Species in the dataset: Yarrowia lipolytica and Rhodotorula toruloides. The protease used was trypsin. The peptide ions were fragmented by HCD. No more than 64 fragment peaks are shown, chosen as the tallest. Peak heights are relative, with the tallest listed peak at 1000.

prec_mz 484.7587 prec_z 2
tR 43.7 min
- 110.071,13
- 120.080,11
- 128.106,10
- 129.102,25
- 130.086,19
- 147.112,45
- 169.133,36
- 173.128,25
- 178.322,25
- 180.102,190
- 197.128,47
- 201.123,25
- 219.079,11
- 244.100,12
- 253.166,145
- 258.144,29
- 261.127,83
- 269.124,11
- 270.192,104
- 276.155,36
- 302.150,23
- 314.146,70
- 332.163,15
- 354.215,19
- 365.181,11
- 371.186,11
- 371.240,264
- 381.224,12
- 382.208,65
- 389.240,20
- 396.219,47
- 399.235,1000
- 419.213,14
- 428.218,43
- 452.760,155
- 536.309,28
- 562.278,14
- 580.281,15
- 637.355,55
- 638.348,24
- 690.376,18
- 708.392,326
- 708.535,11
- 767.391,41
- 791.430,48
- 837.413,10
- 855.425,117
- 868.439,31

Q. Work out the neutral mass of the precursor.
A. Taking the proton mass 1.00728 off the m/z and then multiplying by 2 gives 967.503 Da.

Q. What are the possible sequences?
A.
  LM(+15.99)ATFIEK (0.99)

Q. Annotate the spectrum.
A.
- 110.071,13 ?
- 120.080,11 imm F
- 128.106,10 ?
- 129.102,25 y1-H2O
- 130.086,19 y1-NH3
- 147.112,45 y1
- 169.133,36 ?
- 173.128,25 ?
- 178.322,25 ?
- 180.102,190 ?
- 197.128,47 b2-CH4SO
- 201.123,25 ?
- 219.079,11 ?
- 244.100,12 ?
- 253.166,145 ?
- 258.144,29 y2-H2O
- 261.127,83 b2
- 269.124,11 ?
- 270.192,104 ?
- 276.155,36 y2
- 302.150,23 ?
- 314.146,70 ?
- 332.163,15 b3
- 354.215,19 ?
- 365.181,11 ?
- 371.186,11 ?
- 371.240,264 ?
- 381.224,12 ?
- 382.208,65 ?
- 389.240,20 y3
- 396.219,47 y7-CH4SO(2+)
- 399.235,1000 ?
- 419.213,14 y7-H2O(2+)
- 428.218,43 y7(2+)
- 452.760,155 parent-CH4SO(2+)
- 536.309,28 y4
- 562.278,14 ?
- 580.281,15 b5
- 637.355,55 y5
- 638.348,24 ?
- 690.376,18 y6-H2O
- 708.392,326 y6
- 708.535,11 ?
- 767.391,41 ?
- 791.430,48 y7-CH4SO
- 837.413,10 y7-H2O
- 855.425,117 y7
- 868.439,31 ?

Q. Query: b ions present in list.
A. b2, b3 and b5.

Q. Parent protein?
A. Cytosine deaminase (RHTO0S_27e01596g, A0A061BNG6, Rhodotorula toruloides), residues 147 to 154 (not unique: other genes encoding it, 2).

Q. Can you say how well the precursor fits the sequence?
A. The theoretical m/z is 484.7597, which gives an error of -2.1 ppm.

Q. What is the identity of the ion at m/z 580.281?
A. Peak at m/z 580.281, assigned b5: the first 5 residues (LMATF), charge 1+.